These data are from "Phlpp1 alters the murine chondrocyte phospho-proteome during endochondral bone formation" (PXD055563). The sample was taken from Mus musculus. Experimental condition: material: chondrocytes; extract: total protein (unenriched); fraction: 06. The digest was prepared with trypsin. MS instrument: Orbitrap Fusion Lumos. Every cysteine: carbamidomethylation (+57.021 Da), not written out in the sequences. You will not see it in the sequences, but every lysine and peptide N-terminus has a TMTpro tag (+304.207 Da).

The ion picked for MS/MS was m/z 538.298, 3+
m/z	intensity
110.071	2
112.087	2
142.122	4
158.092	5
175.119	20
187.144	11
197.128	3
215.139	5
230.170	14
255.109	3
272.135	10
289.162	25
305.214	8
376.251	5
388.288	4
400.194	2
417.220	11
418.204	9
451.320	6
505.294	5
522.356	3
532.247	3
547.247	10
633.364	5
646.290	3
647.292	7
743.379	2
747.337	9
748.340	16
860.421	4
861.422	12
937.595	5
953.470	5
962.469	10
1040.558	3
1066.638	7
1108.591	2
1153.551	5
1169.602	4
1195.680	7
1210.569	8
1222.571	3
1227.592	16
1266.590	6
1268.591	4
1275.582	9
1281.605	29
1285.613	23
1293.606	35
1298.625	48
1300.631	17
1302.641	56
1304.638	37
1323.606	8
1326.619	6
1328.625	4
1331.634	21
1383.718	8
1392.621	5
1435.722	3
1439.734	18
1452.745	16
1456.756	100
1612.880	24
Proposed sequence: AEKEEENR (prob. 90%)
Modifications: only the fixed ones; Formula: C55[13C]14H115N15[15N]4O24; Calculated mass: 1611.8713 Da; Bond coverage: 7 of 7; Protein match: Drebrin-like protein (Dbnl, Q62418); Taxon: Mus musculus; Order not fixed by the main ion series: none
Marked peaks: 112.087 imm R-NH3, 158.092 y1-NH3, 175.119 y1, 272.135 y2-NH3, 289.162 y2, 305.214 whole tag, 376.251 b1, 400.194 y3-H2O, 418.204 y3, 505.294 b2, 547.247 y4, 937.595 b3, 1066.638 b4, 1108.591 y6, 1195.680 b5, 1612.880 p